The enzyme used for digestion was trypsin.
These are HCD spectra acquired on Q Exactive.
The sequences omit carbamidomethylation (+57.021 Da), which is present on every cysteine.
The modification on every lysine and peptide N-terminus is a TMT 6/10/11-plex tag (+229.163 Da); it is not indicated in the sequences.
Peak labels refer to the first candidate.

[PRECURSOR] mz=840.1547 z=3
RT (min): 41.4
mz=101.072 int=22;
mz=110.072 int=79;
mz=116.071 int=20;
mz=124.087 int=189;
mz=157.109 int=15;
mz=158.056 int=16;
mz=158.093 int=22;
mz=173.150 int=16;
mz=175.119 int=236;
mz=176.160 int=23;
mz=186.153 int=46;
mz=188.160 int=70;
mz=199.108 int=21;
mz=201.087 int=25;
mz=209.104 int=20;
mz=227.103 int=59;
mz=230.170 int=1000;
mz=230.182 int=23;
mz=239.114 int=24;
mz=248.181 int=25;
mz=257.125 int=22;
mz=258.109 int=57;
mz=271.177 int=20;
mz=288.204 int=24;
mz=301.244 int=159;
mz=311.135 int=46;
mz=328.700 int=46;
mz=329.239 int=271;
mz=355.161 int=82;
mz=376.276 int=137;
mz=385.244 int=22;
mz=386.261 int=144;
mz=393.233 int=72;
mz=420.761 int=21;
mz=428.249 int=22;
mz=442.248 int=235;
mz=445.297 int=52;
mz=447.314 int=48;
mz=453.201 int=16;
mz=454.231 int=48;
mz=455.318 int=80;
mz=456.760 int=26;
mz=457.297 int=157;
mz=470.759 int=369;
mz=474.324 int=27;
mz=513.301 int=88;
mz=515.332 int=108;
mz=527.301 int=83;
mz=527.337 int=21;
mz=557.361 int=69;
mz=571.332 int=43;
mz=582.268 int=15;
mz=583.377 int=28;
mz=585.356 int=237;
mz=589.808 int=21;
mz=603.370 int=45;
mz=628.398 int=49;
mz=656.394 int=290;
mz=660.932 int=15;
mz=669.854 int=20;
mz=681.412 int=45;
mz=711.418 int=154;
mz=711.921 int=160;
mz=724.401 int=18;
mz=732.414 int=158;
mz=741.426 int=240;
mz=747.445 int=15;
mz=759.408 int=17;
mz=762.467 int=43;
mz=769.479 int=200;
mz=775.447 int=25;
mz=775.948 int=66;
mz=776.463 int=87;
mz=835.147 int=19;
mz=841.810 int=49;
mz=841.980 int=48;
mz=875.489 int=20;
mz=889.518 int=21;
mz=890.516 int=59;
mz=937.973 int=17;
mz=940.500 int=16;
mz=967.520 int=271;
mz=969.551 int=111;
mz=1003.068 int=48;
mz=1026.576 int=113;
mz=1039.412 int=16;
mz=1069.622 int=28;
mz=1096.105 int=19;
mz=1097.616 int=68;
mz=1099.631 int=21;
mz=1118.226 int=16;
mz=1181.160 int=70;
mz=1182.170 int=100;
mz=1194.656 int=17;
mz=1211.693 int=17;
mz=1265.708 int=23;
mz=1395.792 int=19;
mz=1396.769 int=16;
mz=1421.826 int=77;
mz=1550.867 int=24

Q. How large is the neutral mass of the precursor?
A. 2517.442 Da, i.e. (m/z − 1.00728) × 3.

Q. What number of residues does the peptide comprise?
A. Length: 19 residues.

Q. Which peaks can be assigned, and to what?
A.
175.119	y1
288.204	y2
515.332	y4
741.426	y6
967.520	y8
1421.826	y10
711.418	y10^2
775.447	y12^2
875.489	y14^2
329.239	b1
457.297	b2
585.356	b3
656.394	b4
769.479	b5
969.551	b7
1026.576	b8
1097.616	b9
1194.656	b10
776.463	b11^2
889.518	b13^2
157.109	y1-18
158.093	y1-17
271.177	y2-17
724.401	y6-17
301.244	a1
557.361	a3
628.398	a4
1069.622	a9
258.109	internal AEG
355.161	internal PEQ
453.201	internal PEPE
454.231	internal PEQV
583.377	internal GAPK
681.412	internal PKPE
101.072	imm(Q)
230.170	intact tag
711.921	y10^2 M+1

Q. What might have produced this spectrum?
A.
* VQQALAEGAPKPEPEQVIR, high

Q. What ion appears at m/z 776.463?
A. m/z: 776.463 | Ion: b11^2 | Description: the first 11 residues (VQQALAEGAPK), charge 2+

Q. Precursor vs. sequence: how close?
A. Expected m/z 840.1513; deviation +4.0 ppm.